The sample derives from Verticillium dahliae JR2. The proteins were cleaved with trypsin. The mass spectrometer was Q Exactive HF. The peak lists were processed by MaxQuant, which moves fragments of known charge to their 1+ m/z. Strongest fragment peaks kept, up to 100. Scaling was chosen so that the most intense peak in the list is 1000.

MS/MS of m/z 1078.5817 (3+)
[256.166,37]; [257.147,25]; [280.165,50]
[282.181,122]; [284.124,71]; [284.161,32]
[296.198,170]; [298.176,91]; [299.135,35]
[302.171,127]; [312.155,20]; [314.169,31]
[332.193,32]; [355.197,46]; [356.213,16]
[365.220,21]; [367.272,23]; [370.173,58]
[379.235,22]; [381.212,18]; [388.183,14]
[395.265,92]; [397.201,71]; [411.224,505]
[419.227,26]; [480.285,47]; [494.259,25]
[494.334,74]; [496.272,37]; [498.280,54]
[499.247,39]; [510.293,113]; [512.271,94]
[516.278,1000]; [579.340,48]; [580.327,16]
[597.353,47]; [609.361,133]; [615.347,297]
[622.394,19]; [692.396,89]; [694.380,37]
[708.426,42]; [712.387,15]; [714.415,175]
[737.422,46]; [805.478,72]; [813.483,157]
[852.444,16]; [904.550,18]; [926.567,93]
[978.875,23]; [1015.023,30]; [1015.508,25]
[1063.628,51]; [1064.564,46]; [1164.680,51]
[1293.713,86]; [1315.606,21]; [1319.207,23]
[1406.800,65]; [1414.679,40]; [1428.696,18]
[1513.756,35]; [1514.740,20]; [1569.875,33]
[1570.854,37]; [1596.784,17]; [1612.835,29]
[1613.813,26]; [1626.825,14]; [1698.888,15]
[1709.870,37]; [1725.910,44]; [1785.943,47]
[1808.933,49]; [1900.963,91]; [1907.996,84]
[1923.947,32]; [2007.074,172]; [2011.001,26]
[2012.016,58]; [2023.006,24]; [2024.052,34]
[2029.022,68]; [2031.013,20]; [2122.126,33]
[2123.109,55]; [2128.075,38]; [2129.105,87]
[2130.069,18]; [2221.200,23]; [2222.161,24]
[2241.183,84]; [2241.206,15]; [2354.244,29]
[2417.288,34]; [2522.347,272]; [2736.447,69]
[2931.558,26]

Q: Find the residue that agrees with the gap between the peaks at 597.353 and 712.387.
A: A residue mass of 115.027, that of aspartate (D), matches the observed gap of 115.034.

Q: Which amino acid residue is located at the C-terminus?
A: K, lysine.

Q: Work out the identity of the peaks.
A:
y3	332.193
y4	419.227
y5	516.278
y6	615.347
y7	714.415
y8	813.483
y9	926.567
y10	1063.628
y11	1164.680
y12	1293.713
y13	1406.800
y14	1569.875
y15	1698.888
y16	1785.943
y17	1900.963
y18	2029.022
y18++	1015.023
y19	2128.075
y20	2241.183
y21	2354.244
y23	2522.347
y24++	1319.207
y25	2736.447
b3	302.171
b6	597.353
b7	712.387
y5-NH3	499.247
y18-H2O	2011.001
y18-NH3	2012.016
b3-H2O	284.161
b4-H2O	381.212
b5-H2O	480.285
b7-H2O	694.380
int(TPV-H2O)	280.165
int(PAL)	282.181
int(DPA)	284.124
int(PVV)	296.198
int(TPV)	298.176
int(PSN)	299.135
int(VDP)	312.155
int(VVD)	314.169
int(PSNA)	370.173
int(PALL)	395.265
int(PVVD)	411.224
int(PALLV)	494.334
int(PALLVQ)	622.394

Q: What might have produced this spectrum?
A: SLTPVVDPALLVQDSEYLETHLVVVPSNAK
Confidence in the match: 99%

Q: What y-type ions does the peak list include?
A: y3, y4, y5, y6, y7, y8, y9, y10, y11, y12, y13, y14, y15, y16, y17, y18, y19, y20, y21, y23, y24 and y25.

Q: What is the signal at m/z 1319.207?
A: Assignment for m/z 1319.207: y24++, i.e. the last 24 residues (DPALLVQDSEYLETHLVVVPSNAK), charge 2+.